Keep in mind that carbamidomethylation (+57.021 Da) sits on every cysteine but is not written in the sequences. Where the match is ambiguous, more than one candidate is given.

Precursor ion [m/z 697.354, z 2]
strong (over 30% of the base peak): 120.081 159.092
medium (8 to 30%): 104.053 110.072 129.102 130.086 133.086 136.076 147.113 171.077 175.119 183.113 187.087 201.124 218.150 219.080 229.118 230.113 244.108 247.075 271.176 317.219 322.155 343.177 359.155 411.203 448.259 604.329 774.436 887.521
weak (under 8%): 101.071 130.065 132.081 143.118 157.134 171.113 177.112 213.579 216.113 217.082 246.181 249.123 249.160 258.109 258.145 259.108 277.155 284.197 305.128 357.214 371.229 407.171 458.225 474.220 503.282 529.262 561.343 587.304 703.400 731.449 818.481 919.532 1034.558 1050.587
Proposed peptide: IDMDTSGLLMVAK - 99%
Mods: none; Intensity explained: 27%; Neutral mass: 1392.693 Da; Order not shown by the fragments: I1-D2, G7-L8
Fragment annotation: 104.05 is imm. M; 129.10 is y1-H2O+; 130.09 is y1-NH3+; 147.11 is y1+; 201.12 is a2+; 218.15 is y2+; 229.12 is b2+; 258.15 is int SGL; 284.20 is int GLL; 317.22 is y3+; 371.23 is int SGLL; 448.26 is y4+; 561.34 is y5+; 731.45 is y7+; 818.48 is y8+; 919.53 is y9+; 1034.56 is y10+

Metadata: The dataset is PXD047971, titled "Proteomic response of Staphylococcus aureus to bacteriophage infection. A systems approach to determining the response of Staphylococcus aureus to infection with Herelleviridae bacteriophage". This one is from Staphylococcus aureus. Sample details: strain: SA191REV (sequence type 239); material: cells; medium: LB. Proteins were cut into peptides with trypsin. The experiment used Q Exactive HF as its mass spectrometer.